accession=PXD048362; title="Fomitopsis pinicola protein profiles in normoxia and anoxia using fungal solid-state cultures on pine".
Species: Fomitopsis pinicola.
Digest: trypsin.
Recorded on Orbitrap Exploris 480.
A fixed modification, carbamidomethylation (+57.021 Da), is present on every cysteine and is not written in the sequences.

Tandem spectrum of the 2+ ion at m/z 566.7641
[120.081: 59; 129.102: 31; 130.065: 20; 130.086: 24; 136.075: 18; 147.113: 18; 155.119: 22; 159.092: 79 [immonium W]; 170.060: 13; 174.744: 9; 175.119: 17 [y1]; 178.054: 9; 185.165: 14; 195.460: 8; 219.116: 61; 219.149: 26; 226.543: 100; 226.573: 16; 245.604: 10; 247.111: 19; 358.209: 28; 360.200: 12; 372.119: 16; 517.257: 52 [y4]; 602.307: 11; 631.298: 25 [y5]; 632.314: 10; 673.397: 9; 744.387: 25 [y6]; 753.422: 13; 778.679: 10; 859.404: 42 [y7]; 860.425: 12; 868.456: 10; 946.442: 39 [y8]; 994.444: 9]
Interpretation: WSDLNPMNR
Estimated confidence: almost certain, 99%
Molecular formula: C48H73N15O15S; Matched intensity: 31%; Backbone bonds with an ion: 6 of 8; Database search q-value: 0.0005; Protein: NAD-binding protein (FOMPIDRAFT_1026770, S8EP34); Protein positions: 256-264; Observed mass: 1131.514 Da; Residues whose order the peaks leave open: P6-N8